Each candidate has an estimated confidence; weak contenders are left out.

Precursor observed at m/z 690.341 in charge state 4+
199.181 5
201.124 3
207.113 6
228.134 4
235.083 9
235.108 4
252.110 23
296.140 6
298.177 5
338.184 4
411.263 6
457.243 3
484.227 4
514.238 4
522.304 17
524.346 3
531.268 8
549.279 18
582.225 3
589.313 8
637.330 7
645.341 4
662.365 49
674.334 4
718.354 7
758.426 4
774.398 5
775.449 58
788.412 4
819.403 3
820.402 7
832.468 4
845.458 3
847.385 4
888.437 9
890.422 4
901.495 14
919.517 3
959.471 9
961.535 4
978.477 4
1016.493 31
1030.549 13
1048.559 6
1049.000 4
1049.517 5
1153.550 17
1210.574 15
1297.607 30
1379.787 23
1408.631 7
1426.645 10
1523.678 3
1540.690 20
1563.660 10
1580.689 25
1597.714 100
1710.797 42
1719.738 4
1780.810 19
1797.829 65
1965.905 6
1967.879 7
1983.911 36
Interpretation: NHPSIIIWSLGNESGHGANHDALYR [almost certain]
Modified residues: none | Elemental formula: C121H180N38O37 | Bond coverage: 19 of 24 | Order not fixed by the main ion series: N1-H2, P3-I5, A22-L23, Y24-R25
Fragment ions:
199.181 5 unknown
201.124 3 internal SI
207.113 6 unknown
228.134 4 unknown
235.083 9 b_2-NH3
235.108 4 unknown
252.110 23 b_2
296.140 6 unknown
298.177 5 internal PSI
338.184 4 y_2
411.263 6 internal PSII
457.243 3 unknown
484.227 4 unknown
514.238 4 y_14^3+
522.304 17 y_4
524.346 3 internal PSIII
531.268 8 b_5-H2O
549.279 18 b_5
582.225 3 unknown
589.313 8 unknown
637.330 7 y_5
645.341 4 b_6-NH3
662.365 49 b_6
674.334 4 unknown
718.354 7 unknown
758.426 4 b_7-NH3
774.398 5 y_6
775.449 58 b_7
788.412 4 unknown
819.403 3 unknown
820.402 7 unknown
832.468 4 unknown
845.458 3 unknown
847.385 4 y_16-NH3^2+
888.437 9 y_7
890.422 4 y_17-H2O^2+
901.495 14 unknown
919.517 3 unknown
959.471 9 y_8
961.535 4 b_8
978.477 4 unknown
1016.493 31 y_9
1030.549 13 b_9-H2O
1048.559 6 b_9
1049.000 4 y_19^2+
1049.517 5 unknown
1153.550 17 y_10
1210.574 15 y_11
1297.607 30 y_12
1379.787 23 unknown
1408.631 7 y_13-H2O
1426.645 10 y_13
1523.678 3 y_14-NH3
1540.690 20 y_14
1563.660 10 unknown
1580.689 25 y_15-NH3
1597.714 100 y_15
1710.797 42 y_16
1719.738 4 unknown
1780.810 19 y_17-NH3
1797.829 65 y_17
1965.905 6 y_18-H2O
1967.879 7 unknown
1983.911 36 y_18

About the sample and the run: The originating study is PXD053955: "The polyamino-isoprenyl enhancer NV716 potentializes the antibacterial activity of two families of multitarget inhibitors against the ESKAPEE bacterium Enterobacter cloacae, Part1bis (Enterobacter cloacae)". Material from Enterobacter cloacae was analysed. Sample conditions: strain: ATCC 23355; material: cell lysate; extract: streptavidin enrichment of click-labelled proteins. The proteins were cleaved with trypsin. Which instrument? Q Exactive Plus. Peaks come from MaxQuant's processed lists, in which most multiply charged fragments are given as 1+.